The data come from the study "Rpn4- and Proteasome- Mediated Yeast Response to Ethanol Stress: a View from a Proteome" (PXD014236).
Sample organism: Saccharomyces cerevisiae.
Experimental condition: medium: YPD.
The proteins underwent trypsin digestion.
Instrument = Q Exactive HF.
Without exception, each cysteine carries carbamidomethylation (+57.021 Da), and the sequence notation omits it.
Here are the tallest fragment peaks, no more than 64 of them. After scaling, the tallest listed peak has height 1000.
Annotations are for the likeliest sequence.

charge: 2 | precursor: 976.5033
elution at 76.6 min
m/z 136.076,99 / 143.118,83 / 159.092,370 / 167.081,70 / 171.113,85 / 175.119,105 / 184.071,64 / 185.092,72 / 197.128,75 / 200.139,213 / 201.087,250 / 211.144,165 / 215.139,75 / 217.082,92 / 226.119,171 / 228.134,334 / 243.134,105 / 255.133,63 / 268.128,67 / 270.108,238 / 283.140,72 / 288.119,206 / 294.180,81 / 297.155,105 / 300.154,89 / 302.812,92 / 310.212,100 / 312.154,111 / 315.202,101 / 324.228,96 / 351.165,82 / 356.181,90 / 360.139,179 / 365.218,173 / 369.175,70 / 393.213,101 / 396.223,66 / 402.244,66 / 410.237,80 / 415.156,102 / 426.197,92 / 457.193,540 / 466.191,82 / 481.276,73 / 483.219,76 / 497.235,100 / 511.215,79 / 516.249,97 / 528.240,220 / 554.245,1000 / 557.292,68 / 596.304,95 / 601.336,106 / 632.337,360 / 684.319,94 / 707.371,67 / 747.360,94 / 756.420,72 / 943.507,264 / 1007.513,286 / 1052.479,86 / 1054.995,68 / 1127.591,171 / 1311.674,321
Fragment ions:
ion	m/z
b_4	415.156
b_5-NH3	511.215
b_5	528.240
y_8	943.507
y_10	1127.591
y_12	1311.674
Putative IDs:
* ADNNLLPSPSPQLTEDIK 90%
PTMs: none
Elemental formula: C84H138N22O31
Theoretical neutral mass: 1950.9898 Da
Precursor error: +1.1 ppm
Matched intensity: 12%
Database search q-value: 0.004
Source protein: Protein SQS1 (SQS1, P53866)
Position in protein: 336-353
Organism: Saccharomyces cerevisiae
Stretches of unproven order: A1-N4, P7-S8, P9-S10, P11-K18